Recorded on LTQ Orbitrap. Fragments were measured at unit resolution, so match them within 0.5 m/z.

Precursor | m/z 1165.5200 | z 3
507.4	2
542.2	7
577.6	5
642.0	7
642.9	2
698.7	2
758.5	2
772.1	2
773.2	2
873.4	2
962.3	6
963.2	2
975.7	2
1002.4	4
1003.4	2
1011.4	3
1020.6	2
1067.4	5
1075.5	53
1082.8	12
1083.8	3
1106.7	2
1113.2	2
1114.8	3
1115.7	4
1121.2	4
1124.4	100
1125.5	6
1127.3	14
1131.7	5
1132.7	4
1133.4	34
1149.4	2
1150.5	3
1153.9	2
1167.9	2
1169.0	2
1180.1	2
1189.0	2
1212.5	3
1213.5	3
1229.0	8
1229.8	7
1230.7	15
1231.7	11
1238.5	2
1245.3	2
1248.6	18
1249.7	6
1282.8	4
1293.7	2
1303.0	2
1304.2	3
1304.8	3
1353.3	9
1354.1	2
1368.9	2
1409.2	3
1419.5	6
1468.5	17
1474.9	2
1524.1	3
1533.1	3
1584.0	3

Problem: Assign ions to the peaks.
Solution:
- 1082.8: y9
- 1282.8: y11
- 1075.5: y18 2+
- 1124.4: y19 2+
- 1353.3: y23 2+
- 1468.5: y25 2+
- 1149.4: b11
- 1248.6: b12
- 1229.0: y21-H2O 2+
- 1304.2: y23-H3PO4 2+
- 1419.5: y25-H3PO4 2+
- 873.4: b9-H2O
- 1230.7: b12-H2O
- 1083.8: y9 isotope
- 1231.7: b12-H2O isotope
- 1249.7: b12 isotope

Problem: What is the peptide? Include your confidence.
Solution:
  TGGNTETETEEVPEAS(+79.97)EEEIEAPVQEEKPQK: 99%

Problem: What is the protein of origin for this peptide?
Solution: Proton pump-interactor 1 (PPI1, O23144), residues 525 to 555.